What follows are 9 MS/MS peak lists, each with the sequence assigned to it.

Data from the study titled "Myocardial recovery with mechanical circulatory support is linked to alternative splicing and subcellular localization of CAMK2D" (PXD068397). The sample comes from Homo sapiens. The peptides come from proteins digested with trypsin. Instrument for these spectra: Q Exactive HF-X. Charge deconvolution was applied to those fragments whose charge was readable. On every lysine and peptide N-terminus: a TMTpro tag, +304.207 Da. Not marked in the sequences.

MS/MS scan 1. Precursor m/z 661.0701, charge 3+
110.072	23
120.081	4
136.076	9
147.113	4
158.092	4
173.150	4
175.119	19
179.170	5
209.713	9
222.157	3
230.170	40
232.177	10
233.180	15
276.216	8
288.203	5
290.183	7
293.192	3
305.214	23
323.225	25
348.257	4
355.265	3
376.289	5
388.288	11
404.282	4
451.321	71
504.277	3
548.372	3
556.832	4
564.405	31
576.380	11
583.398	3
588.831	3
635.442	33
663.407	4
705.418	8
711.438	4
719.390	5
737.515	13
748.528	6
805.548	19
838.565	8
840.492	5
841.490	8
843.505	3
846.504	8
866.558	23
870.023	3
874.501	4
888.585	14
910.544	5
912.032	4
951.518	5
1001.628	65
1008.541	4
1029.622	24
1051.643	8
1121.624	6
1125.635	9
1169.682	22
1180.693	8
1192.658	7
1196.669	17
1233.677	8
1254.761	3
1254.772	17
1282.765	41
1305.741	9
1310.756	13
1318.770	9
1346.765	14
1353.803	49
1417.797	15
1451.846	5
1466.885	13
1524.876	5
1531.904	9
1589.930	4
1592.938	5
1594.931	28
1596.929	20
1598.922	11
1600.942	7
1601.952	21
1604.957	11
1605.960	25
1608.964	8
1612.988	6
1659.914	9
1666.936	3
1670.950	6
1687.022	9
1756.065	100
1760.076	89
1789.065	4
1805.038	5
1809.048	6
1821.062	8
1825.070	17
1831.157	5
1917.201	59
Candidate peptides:
1. KEYM(ox)GLAIK: 99%
Intensity explained: 38%; Bonds covered: 8 of 8; From protein: Laminin subunit alpha-4 (LAMA4, Q16363); Position in protein: 892-900
Ion assignments: 136.08 [imm(Y)], 305.21 [tag ion], 451.32 [y1], 564.41 [y2], 588.83 [b4^2], 635.44 [y3], 737.52 [b1], 748.53 [y4], 805.55 [y5], 838.57 [a2], 866.56 [b2], 888.59 [y6-64], 1001.63 [a3], 1029.62 [b3], 1051.64 [y7-64], 1169.68 [b5-64], 1180.69 [y8-64], 1233.68 [b5], 1282.77 [b6-64], 1318.77 [a6], 1346.77 [b6], 1353.80 [b7-64], 1417.80 [b7], 1466.89 [b8-64]

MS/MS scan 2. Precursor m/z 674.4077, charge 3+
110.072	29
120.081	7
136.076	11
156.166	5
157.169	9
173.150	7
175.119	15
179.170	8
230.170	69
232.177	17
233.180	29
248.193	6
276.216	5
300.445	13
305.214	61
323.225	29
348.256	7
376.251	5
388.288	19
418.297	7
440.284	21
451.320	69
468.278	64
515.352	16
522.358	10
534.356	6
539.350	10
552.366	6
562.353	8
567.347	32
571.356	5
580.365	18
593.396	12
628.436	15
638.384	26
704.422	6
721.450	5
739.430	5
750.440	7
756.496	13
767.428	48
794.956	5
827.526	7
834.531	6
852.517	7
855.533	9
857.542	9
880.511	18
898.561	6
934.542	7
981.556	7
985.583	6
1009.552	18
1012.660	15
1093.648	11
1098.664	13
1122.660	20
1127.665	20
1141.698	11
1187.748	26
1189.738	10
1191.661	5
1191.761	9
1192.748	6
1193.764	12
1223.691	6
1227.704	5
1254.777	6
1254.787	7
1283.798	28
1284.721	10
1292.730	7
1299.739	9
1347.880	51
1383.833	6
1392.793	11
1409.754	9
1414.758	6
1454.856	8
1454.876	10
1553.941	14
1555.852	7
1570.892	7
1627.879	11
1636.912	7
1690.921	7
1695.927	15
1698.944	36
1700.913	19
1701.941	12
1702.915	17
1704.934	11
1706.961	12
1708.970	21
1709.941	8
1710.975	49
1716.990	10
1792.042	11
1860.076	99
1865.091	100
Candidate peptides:
1. YVAEIEKEK: 99%
Intensity explained: 30%; Bonds covered: 8 of 8; From protein: Proteasome subunit alpha type-7 (PSMA7, O14818); Position in protein: 228-236
Ion assignments: 136.08 [imm(Y)], 305.21 [tag ion], 440.28 [a1], 451.32 [y1], 468.28 [b1], 539.35 [a2], 562.35 [y2-18], 567.35 [b2], 571.36 [y4^2], 580.37 [y2], 638.38 [b3], 739.43 [a4], 767.43 [b4], 852.52 [a5], 880.51 [b5], 981.56 [a6], 1009.55 [b6], 1012.66 [y3], 1141.70 [y4], 1254.79 [y5], 1383.83 [y6], 1454.88 [y7], 1553.94 [y8], 1570.89 [b8]

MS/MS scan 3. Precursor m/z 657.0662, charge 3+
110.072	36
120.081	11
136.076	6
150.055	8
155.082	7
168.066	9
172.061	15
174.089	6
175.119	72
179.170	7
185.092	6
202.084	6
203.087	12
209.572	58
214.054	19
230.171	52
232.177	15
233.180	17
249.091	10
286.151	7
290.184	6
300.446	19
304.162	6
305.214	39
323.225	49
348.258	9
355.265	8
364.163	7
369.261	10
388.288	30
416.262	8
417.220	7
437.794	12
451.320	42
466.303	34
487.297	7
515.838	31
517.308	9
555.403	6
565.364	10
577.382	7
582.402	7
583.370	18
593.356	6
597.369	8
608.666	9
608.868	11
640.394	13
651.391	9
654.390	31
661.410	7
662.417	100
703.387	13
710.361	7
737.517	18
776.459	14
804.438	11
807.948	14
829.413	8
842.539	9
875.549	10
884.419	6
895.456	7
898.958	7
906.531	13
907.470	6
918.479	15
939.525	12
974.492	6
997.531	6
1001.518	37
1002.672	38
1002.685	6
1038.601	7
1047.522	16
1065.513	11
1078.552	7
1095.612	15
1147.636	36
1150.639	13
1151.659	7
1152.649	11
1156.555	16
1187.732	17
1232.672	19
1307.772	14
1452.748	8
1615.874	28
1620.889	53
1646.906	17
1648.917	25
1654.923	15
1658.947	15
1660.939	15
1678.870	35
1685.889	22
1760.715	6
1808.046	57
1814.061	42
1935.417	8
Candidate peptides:
1. KHGVYNPNK: 99%
Intensity explained: 27%; Bonds covered: 8 of 8; From protein: Malate dehydrogenase, mitochondrial (MDH2, P40926); Position in protein: 157-165
Ion assignments: 110.07 [imm(H)], 136.08 [imm(Y)], 305.21 [tag ion], 369.26 [b1^2], 437.79 [b2^2], 451.32 [y1], 466.30 [b3^2], 515.84 [b4^2], 565.36 [y2], 597.37 [b5^2], 651.39 [precursor-17^3], 654.39 [b6^2], 662.42 [y3], 737.52 [b1], 776.46 [y4], 939.53 [y5], 1038.60 [y6], 1095.61 [y7], 1232.67 [y8], 1307.77 [b6]

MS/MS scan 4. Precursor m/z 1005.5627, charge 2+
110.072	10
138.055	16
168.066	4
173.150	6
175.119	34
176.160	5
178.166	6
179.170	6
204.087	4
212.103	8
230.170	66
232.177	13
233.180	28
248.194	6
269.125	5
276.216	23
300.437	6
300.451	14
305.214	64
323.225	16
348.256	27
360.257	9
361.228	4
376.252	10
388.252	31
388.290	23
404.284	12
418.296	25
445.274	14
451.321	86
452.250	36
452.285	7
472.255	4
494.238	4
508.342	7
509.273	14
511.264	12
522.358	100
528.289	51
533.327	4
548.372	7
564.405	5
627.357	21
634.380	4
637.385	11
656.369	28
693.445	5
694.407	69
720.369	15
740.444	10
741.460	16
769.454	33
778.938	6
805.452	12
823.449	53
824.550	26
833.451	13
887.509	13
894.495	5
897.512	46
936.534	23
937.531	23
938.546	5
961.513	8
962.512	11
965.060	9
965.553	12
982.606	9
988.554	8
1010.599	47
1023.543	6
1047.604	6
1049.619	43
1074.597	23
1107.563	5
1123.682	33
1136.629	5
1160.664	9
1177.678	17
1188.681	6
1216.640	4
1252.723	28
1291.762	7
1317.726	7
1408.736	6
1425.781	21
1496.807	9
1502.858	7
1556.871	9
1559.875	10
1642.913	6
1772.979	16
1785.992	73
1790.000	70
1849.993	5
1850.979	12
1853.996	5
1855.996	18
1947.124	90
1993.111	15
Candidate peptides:
1. M(ox)GPNLQLIEGDAK: 99%
Intensity explained: 43%; Bonds covered: 11 of 12; From protein: Conserved oligomeric Golgi complex subunit 4 (COG4, Q9H9E3); Position in protein: 80-92
Ion assignments: 269.13 [int. GPN], 305.21 [tag ion], 445.27 [b2-64], 451.32 [y1], 452.25 [b1], 509.27 [b2], 522.36 [y2], 637.39 [y3], 656.37 [b4-64], 694.41 [y4], 720.37 [b4], 769.45 [b5-64], 805.45 [a5], 823.45 [y5], 833.45 [b5], 897.51 [b6-64], 936.53 [y6], 937.53 [y6 13C], 961.51 [b6], 1010.60 [b7-64], 1049.62 [y7], 1074.60 [b7], 1123.68 [b8-64], 1177.68 [y8], 1252.72 [b9-64]

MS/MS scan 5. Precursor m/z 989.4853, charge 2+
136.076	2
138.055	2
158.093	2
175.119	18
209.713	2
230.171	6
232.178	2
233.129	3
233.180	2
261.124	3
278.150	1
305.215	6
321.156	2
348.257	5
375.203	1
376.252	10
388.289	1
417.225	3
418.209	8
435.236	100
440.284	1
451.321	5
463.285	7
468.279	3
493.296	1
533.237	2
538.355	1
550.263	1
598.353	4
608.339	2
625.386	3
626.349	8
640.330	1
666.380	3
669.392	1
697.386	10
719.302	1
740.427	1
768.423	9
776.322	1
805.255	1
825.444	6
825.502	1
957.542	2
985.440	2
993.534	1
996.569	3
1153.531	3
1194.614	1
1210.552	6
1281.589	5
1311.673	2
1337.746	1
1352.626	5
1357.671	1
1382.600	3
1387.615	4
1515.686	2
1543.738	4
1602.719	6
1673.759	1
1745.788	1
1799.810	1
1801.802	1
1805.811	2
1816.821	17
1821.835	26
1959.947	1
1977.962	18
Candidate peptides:
1. ASYAAGPASNYADPYR: 99%
Intensity explained: 71%; Bonds covered: 12 of 15; From protein: Catenin delta-2 (CTNND2, Q9UQB3); Position in protein: 489-504
Ion assignments: 136.08 [imm(Y)], 158.09 [y1-17], 175.12 [y1], 233.13 [int. PY-28], 261.12 [int. PY], 305.22 [tag ion], 321.16 [y2-17], 348.26 [a1], 376.25 [b1], 417.23 [y3-18], 418.21 [y3-17], 435.24 [y3], 463.29 [b2], 533.24 [y4-17], 550.26 [y4], 598.35 [a3], 608.34 [b3-18], 626.35 [b3], 669.39 [a4], 697.39 [b4], 740.43 [a5], 768.42 [b5], 825.44 [b6], 985.44 [y8], 993.53 [b8], 1153.53 [y10], 1194.61 [b10], 1210.55 [y11], 1281.59 [y12], 1352.63 [y13], 1357.67 [b11], 1515.69 [y14], 1543.74 [b13], 1602.72 [y15], 1977.96 [precursor]

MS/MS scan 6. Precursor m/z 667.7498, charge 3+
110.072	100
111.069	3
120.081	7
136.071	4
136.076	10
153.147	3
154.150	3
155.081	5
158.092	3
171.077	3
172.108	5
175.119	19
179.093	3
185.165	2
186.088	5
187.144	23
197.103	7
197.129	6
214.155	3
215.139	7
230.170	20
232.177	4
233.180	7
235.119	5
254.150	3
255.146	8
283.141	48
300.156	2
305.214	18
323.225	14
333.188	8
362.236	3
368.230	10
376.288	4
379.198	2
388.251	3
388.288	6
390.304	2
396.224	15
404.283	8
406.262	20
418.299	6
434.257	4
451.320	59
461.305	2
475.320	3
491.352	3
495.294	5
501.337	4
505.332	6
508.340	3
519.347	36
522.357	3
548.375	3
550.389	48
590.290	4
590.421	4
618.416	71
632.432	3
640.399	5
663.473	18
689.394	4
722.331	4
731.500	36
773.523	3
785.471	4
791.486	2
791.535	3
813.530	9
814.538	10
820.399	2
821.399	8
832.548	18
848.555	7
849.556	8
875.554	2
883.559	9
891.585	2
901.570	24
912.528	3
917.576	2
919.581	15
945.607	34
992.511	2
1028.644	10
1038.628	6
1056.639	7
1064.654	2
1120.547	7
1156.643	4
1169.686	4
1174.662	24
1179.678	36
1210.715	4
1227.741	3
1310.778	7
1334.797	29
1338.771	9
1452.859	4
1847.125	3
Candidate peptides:
1. TIVITSHPGQIVK: 99%
Intensity explained: 64%; Bonds covered: 12 of 12; From protein: DnaJ homolog subfamily A member 1 (DNAJA1, P31689); Position in protein: 284-296
Ion assignments: 110.07 [imm(H)], 155.08 [int. PG], 158.09 [int. GQ-28], 186.09 [int. GQ], 187.14 [int. IT-28], 197.13 [int. IT-18], 215.14 [int. IT], 235.12 [int. HP], 283.14 [int. PGQ], 305.21 [tag ion], 396.22 [int. PGQI], 406.26 [b1], 451.32 [y1], 491.35 [a2], 495.29 [int. PGQIV], 501.34 [b2-18], 519.35 [b2], 550.39 [y2], 590.42 [a3], 618.42 [b3], 663.47 [y3], 731.50 [b4], 773.52 [y4-18], 791.54 [y4], 814.54 [b5-18], 832.55 [b5], 848.56 [y5], 891.59 [a6], 901.57 [b6-18], 919.58 [b6], 945.61 [y6], 1028.64 [a7], 1038.63 [b7-18], 1056.64 [b7], 1210.72 [b9], 1310.78 [a10], 1338.77 [b10]

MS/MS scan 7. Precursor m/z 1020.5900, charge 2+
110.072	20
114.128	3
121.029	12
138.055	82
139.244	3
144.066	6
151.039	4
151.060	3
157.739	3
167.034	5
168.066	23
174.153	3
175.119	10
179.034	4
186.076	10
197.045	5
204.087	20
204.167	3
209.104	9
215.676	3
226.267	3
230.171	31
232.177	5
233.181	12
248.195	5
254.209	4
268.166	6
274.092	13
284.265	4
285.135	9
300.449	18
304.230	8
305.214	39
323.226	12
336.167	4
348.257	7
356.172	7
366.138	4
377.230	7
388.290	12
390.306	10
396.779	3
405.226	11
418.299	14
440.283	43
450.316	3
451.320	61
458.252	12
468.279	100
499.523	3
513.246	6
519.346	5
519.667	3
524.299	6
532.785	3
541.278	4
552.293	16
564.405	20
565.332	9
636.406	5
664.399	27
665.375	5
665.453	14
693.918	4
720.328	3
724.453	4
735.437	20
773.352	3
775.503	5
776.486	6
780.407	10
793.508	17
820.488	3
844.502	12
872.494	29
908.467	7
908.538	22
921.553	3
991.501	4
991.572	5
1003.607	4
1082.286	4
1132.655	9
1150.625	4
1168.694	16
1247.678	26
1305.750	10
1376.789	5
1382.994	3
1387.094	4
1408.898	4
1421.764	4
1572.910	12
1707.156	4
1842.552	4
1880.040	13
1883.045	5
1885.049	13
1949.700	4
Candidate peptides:
1. YPVAHFIDQTLK: 99%
Intensity explained: 53%; Bonds covered: 10 of 11; From protein: Plasma protease C1 inhibitor (SERPING1, P05155); Position in protein: 330-341
Ion assignments: 110.07 [imm(H)], 209.10 [int. AH], 268.17 [int. PVA], 285.14 [int. HF], 305.21 [tag ion], 356.17 [int. AHF], 405.23 [int. PVAH], 440.28 [a1], 451.32 [y1], 468.28 [b1], 513.25 [int. HFID], 552.29 [int. PVAHF], 564.41 [y2], 565.33 [b2], 636.41 [a3], 664.40 [b3], 665.38 [int. PVAHFI], 665.45 [y3], 735.44 [b4], 775.50 [y4-18], 776.49 [y4-17], 793.51 [y4], 844.50 [a5], 872.49 [b5], 908.54 [y5], 1003.61 [y6-18], 1132.66 [b7], 1168.69 [y7], 1247.68 [b8], 1305.75 [y8], 1376.79 [y9], 1572.91 [y11]

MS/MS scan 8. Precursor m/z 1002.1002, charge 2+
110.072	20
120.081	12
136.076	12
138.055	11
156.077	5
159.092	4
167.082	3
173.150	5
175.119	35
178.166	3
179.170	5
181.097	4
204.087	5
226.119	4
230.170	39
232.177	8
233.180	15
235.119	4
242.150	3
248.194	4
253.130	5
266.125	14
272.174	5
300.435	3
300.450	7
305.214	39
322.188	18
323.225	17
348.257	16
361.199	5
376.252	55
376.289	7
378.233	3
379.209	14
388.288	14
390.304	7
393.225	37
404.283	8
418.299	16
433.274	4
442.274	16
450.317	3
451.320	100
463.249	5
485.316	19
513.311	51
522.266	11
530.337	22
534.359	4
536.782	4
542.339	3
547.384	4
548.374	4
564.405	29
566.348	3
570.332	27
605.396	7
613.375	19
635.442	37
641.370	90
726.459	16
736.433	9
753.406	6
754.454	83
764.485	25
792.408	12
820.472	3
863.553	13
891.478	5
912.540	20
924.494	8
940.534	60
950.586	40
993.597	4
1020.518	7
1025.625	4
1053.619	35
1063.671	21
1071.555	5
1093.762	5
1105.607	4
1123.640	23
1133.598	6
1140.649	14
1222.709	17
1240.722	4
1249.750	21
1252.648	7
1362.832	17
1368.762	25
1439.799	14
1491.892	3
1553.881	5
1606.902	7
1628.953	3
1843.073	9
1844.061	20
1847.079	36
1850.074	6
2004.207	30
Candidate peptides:
1. AHQLWLSVEALK: 99%
Intensity explained: 58%; Bonds covered: 11 of 11; From protein: MICOS complex subunit MIC60 (IMMT, Q16891); Position in protein: 566-577
Ion assignments: 110.07 [imm(H)], 159.09 [imm(W)], 242.15 [int. QL], 266.13 [int. HQ], 305.21 [tag ion], 348.26 [a1], 376.25 [b1], 379.21 [int. HQL], 451.32 [y1], 485.32 [a2], 513.31 [b2], 547.38 [y2-17], 564.41 [y2], 613.38 [a3], 635.44 [y3], 641.37 [b3], 726.46 [a4], 754.45 [b4], 764.49 [y4], 863.55 [y5], 912.54 [a5], 940.53 [b5], 950.59 [y6], 993.60 [precursor-17^2], 1025.63 [a6], 1053.62 [b6], 1063.67 [y7], 1140.65 [b7], 1249.75 [y8], 1362.83 [y9], 1368.76 [b9], 1439.80 [b10]

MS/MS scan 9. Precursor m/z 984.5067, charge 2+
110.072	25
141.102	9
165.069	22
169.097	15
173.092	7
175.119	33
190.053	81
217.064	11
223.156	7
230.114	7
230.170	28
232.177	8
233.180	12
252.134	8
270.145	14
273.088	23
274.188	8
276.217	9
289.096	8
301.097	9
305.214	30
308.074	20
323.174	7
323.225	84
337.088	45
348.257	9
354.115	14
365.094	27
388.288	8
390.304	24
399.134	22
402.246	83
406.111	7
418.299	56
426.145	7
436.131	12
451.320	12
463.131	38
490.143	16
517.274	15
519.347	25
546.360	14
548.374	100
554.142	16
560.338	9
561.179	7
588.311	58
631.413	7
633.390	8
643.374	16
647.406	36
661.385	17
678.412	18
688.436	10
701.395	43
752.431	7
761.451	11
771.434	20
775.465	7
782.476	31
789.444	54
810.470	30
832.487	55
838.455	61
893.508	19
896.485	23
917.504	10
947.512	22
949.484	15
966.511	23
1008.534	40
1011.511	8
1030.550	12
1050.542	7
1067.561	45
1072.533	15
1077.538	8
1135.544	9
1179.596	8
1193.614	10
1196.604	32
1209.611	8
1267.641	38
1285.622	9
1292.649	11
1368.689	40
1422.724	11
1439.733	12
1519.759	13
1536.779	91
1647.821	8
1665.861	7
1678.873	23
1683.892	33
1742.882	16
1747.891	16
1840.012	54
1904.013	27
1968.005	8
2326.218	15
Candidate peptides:
1. LTQYM(ox)DGSGM(ox)PK: 90%
Intensity explained: 25%; Bonds covered: 9 of 11; From protein: Calcium/calmodulin-dependent protein kinase type II subunit delta (CAMK2D, Q13557); Position in protein: 434-445
Ion assignments: 305.21 [tag ion], 390.30 [a1], 418.30 [b1], 451.32 [y1], 519.35 [b2], 548.37 [y2], 631.41 [y3-64], 647.41 [b3], 688.44 [y4-64], 752.43 [y4], 775.47 [y5-64], 782.48 [a4], 810.47 [b4], 832.49 [y6-64], 893.51 [b5-64], 896.49 [y6], 947.51 [y7-64], 1008.53 [b6-64], 1011.51 [y7], 1072.53 [b6], 1209.61 [b9-64], 1968.01 [precursor]